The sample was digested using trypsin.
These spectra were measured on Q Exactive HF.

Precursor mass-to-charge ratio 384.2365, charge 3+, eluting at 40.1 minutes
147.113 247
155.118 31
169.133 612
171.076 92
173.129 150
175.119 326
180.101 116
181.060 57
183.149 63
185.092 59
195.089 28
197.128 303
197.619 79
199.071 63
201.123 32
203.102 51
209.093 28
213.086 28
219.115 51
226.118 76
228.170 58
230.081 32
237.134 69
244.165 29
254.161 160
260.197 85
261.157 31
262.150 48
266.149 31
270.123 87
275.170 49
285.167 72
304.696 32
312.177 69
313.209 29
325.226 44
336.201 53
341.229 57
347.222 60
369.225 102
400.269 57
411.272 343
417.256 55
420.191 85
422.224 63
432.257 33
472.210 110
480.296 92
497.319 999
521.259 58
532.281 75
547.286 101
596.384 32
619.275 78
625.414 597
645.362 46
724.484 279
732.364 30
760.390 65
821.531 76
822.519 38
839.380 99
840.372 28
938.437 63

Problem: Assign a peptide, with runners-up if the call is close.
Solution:
1. ESLPVKPRPK, probability 0.99

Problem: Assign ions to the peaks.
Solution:
147.113 → y1
244.165 → y2
400.269 → y3
497.319 → y4
625.414 → y5
313.209 → y5^2+
724.484 → y6
821.531 → y7
411.272 → y7^2+
480.296 → y4-NH3
304.696 → y5-NH3^2+
199.071 → b2-H2O

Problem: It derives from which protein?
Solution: SH2 domain-containing protein 4A (SH2D4A, Q9H788), residues 50 to 59.

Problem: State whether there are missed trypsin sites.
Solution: No missed sites.